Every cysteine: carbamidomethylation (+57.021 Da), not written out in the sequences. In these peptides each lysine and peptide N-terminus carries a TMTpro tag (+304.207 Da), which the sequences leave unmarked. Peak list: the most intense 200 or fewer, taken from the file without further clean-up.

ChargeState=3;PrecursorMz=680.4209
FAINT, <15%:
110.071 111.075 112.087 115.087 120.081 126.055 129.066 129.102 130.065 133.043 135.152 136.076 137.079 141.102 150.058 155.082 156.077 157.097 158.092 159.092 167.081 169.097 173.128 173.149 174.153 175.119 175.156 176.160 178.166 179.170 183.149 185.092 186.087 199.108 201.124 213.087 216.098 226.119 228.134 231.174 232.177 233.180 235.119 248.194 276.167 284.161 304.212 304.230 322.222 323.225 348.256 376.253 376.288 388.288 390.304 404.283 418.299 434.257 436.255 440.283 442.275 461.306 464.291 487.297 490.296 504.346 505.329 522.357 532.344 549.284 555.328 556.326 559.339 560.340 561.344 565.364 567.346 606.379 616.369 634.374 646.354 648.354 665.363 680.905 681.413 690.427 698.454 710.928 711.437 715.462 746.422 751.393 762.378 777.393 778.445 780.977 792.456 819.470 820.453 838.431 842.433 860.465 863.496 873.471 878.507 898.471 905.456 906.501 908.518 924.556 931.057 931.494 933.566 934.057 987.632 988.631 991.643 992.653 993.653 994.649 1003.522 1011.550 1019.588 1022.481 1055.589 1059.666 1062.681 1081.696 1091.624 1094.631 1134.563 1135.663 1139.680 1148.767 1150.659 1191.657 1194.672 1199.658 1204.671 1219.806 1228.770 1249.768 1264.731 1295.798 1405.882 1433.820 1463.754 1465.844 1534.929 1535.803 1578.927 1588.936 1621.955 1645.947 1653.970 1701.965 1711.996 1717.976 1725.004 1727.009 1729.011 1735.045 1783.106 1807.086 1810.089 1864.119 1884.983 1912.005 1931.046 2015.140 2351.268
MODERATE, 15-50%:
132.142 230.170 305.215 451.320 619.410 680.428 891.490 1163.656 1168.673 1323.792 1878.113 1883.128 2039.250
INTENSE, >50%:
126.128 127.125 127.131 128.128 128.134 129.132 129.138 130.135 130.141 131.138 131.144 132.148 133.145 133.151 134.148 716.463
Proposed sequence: LSEWAKPPAK
Confidence: secure, 99%
Chemical formula: C77[13C]21H158N16[15N]6O23 | Theoretical neutral mass: 2038.2397 Da | Precursor mass error: +0.6 ppm | Share of listed intensity explained: 73% | Backbone bonds with an ion: 9 of 9 | Taxon: Rattus norvegicus | Measured neutral mass: 2038.241 Da
Labelled peaks: [(126.128, "tag reporter"), (127.125, "tag reporter"), (127.131, "tag reporter"), (128.128, "tag reporter"), (128.134, "tag reporter"), (129.132, "tag reporter"), (129.138, "tag reporter"), (130.135, "tag reporter"), (130.141, "tag reporter"), (131.138, "tag reporter"), (131.144, "tag reporter"), (132.142, "tag reporter"), (132.148, "tag reporter"), (133.145, "tag reporter"), (133.151, "tag reporter"), (134.148, "tag reporter"), (135.152, "tag reporter"), (159.092, "imm W"), (305.215, "intact tag"), (390.304, "a1+"), (418.299, "b1+"), (451.320, "y1+"), (504.346, "y2-H2O+"), (505.329, "b2+"), (522.357, "y2+"), (606.379, "a3+"), (619.410, "y3+"), (634.374, "b3+"), (690.427, "internal-WAK"), (698.454, "y4-H2O+"), (710.928, "b7++"), (716.463, "y4+"), (792.456, "a4+"), (819.470, "internal-EWAK"), (820.453, "b4+"), (863.496, "a5+"), (873.471, "b5-H2O+"), (891.490, "b5+"), (1148.767, "y5+"), (1219.806, "y6+"), (1295.798, "a6+"), (1323.792, "b6+"), (1405.882, "y7+"), (1534.929, "y8+"), (1588.936, "b9+"), (1621.955, "y9+"), (2039.250, "p+")]

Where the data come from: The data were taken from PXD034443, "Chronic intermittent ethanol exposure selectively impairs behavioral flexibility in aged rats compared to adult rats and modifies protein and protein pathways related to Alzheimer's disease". The sample under study is from Rattus norvegicus. Sample details: material: hippocampus; time: young adult (8 weeks old at start); tmt mix: ethanol gavage and water gavage rats; fraction: 17. The sample was digested using trypsin. Acquired on Q Exactive HF.